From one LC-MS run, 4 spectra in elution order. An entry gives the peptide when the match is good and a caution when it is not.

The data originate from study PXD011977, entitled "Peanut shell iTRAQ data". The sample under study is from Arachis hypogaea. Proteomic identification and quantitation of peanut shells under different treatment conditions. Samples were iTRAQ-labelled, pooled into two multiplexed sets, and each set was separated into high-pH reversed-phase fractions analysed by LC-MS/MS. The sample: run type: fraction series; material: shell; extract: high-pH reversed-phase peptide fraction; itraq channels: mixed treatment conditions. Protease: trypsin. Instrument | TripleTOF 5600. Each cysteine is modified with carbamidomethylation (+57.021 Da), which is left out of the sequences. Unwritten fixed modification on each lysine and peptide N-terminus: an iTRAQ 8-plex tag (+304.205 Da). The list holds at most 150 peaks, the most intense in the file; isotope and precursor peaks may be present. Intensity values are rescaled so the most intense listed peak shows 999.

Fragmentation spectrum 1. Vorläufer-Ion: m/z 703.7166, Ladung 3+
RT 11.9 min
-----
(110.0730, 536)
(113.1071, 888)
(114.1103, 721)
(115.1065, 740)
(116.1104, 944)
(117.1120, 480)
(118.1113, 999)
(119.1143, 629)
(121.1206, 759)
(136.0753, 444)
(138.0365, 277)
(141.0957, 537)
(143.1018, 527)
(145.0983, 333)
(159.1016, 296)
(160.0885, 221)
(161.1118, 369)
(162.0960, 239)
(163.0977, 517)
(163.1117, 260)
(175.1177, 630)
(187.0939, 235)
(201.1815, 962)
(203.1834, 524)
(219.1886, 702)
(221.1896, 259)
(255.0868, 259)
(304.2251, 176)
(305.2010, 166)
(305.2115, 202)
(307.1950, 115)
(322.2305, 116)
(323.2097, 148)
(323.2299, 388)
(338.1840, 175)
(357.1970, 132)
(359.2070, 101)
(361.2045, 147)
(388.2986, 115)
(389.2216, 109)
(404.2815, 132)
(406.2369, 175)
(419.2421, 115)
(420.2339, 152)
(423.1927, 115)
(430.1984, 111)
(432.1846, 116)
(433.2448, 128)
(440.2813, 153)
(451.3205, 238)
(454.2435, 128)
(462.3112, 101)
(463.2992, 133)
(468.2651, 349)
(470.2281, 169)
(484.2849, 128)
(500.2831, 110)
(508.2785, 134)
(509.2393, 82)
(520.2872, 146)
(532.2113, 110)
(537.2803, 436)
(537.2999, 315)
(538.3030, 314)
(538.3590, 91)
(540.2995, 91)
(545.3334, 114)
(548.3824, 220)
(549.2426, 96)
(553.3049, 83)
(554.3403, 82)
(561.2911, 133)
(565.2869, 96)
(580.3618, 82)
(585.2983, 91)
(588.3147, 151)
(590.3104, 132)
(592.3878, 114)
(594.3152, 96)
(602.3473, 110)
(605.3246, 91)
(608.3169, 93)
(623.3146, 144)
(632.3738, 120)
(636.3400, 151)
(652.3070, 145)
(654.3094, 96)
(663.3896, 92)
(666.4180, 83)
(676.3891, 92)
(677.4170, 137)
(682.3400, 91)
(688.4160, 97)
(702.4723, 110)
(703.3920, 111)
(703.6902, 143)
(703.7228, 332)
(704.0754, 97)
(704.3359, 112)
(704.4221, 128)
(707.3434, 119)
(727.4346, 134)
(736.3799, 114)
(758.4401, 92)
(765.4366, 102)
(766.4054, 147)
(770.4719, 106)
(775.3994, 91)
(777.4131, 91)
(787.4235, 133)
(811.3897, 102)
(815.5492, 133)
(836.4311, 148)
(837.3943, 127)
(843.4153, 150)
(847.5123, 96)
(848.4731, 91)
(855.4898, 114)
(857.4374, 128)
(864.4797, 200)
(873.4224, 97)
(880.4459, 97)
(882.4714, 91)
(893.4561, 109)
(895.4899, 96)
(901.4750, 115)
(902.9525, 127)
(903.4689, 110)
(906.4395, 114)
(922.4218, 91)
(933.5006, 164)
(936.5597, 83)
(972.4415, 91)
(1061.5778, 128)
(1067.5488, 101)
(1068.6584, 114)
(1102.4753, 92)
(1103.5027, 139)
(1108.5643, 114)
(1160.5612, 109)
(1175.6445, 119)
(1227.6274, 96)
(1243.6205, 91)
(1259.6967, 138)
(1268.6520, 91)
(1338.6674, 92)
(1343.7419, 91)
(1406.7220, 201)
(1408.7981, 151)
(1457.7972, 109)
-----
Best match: no confident match

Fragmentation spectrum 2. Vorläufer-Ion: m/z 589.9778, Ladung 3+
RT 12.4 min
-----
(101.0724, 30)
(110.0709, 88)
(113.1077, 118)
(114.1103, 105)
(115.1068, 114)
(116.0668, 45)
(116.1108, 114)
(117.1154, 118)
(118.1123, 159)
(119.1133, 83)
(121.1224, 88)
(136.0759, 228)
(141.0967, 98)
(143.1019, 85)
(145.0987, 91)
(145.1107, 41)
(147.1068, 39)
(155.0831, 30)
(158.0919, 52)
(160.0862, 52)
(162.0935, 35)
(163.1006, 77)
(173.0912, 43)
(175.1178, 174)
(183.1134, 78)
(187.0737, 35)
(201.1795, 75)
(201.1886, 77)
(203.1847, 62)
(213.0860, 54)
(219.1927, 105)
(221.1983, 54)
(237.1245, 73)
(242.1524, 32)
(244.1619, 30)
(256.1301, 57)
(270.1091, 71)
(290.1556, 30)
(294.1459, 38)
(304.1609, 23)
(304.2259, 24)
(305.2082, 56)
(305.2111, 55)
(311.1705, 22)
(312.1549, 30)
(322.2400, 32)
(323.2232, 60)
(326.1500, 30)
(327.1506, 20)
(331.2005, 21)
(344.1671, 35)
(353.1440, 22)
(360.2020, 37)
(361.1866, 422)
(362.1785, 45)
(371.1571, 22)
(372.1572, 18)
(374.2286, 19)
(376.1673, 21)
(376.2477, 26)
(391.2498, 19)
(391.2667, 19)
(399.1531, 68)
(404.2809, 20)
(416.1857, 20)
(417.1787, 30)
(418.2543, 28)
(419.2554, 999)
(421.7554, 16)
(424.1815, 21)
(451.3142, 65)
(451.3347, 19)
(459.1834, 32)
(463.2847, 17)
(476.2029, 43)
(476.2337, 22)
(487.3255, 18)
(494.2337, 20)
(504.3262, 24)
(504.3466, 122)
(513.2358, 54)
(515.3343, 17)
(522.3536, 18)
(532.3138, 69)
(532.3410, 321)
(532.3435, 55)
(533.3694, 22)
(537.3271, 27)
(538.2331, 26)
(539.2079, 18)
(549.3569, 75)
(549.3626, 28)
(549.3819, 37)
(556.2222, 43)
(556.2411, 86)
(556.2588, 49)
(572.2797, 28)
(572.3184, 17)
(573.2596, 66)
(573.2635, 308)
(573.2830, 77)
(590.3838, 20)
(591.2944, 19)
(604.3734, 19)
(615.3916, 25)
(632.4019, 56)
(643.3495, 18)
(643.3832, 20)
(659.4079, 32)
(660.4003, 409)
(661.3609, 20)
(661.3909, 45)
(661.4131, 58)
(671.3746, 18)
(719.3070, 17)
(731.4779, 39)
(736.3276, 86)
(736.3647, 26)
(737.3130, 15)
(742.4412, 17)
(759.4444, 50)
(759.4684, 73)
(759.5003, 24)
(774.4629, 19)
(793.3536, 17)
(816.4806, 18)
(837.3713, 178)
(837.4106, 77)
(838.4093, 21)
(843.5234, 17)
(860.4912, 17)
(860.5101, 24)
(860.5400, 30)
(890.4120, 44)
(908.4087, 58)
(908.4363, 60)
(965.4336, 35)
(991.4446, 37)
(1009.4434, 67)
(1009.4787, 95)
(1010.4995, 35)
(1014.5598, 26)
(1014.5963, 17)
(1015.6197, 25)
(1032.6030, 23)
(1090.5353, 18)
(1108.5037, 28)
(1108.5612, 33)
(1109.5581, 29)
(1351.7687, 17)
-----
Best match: unknown
Part of the spectrum fits: NLQVTATYPDGQR (3+), giving y1 (175.1178), y3 (360.2020), b2 (532.3410), y5 (572.2797), b3 (660.4003), b4 (759.4684), b5 (860.5101), b7 (1032.6030)

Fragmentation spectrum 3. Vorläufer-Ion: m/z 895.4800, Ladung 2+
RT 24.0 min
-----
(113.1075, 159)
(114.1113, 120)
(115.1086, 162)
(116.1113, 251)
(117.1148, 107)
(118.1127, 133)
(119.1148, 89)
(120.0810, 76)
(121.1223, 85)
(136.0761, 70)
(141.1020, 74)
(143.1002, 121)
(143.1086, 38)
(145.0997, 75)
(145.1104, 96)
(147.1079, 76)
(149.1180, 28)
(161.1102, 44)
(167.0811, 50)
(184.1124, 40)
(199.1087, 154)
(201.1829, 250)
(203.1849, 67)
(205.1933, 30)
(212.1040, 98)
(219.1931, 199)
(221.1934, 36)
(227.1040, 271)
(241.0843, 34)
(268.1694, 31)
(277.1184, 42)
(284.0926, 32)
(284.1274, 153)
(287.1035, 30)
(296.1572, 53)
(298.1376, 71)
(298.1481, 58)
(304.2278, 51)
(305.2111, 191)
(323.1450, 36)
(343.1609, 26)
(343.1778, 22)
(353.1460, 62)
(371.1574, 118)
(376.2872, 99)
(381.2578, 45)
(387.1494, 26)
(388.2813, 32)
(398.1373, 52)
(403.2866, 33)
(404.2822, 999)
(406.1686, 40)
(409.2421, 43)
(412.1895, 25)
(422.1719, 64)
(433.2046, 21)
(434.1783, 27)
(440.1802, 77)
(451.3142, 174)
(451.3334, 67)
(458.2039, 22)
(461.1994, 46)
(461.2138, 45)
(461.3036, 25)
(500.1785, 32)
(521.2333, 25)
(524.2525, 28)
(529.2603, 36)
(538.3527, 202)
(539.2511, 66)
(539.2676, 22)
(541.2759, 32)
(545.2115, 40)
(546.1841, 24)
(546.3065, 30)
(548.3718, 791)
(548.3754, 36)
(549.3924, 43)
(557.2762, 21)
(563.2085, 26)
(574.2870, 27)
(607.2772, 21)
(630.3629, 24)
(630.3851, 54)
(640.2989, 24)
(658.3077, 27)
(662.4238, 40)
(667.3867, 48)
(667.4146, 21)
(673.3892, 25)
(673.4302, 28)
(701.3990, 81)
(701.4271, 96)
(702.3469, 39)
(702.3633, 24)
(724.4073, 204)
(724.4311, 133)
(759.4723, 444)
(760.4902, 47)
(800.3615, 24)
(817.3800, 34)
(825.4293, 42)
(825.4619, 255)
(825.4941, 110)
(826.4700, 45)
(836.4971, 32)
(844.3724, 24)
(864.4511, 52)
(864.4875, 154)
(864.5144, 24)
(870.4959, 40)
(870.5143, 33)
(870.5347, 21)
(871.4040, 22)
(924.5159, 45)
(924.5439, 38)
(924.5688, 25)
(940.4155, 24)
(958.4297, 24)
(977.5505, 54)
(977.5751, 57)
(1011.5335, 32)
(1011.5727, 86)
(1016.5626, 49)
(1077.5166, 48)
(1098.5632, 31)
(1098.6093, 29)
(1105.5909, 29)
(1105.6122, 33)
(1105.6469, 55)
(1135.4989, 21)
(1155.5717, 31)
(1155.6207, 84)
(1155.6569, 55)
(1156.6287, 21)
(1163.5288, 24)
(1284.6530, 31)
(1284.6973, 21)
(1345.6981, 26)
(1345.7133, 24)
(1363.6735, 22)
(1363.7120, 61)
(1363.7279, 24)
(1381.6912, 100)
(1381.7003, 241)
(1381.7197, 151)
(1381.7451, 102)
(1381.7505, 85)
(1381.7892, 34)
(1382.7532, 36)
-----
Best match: none found

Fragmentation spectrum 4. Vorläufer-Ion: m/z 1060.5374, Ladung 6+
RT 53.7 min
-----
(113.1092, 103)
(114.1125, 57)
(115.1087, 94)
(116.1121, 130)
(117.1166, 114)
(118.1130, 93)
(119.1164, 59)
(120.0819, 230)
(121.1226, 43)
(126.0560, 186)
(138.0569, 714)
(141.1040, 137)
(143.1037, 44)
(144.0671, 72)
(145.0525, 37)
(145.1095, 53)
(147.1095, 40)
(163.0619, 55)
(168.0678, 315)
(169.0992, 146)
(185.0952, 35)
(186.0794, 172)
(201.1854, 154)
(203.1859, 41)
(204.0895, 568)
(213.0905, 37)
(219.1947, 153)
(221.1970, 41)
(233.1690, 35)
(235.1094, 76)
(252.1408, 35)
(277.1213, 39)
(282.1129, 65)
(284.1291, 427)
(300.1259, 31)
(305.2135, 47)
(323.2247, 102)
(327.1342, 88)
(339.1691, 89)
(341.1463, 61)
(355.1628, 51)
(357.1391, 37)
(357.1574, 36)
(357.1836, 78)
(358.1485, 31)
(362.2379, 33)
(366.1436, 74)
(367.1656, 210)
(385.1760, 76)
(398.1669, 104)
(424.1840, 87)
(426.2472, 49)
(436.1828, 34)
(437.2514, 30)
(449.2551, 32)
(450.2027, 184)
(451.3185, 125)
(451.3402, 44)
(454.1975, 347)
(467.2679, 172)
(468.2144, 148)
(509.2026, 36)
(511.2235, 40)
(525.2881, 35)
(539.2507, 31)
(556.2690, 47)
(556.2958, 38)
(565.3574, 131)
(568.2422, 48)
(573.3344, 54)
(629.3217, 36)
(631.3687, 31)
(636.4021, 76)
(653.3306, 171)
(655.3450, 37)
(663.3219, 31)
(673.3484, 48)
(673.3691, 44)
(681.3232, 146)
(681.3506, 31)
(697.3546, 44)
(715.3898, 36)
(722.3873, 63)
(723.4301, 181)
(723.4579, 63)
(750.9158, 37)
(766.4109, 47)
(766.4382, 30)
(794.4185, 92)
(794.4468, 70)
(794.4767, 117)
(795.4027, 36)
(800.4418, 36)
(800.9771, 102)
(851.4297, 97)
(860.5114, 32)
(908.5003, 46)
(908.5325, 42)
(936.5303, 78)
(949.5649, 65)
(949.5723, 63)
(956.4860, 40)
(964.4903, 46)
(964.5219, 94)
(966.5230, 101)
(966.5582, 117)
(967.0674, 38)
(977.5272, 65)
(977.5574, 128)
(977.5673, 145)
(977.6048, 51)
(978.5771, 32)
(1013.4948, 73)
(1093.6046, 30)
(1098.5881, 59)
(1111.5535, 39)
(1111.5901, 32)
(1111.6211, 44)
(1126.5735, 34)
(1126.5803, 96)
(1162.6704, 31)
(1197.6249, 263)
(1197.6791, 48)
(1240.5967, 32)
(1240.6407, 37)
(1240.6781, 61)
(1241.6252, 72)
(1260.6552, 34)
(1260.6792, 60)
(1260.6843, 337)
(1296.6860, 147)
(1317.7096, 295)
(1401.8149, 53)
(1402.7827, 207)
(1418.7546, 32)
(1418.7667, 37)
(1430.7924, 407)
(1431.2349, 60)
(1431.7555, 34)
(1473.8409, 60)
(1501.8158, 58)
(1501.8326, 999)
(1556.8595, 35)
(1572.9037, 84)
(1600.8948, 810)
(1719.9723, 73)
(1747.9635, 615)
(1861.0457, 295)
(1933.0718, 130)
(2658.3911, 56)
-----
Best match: unassigned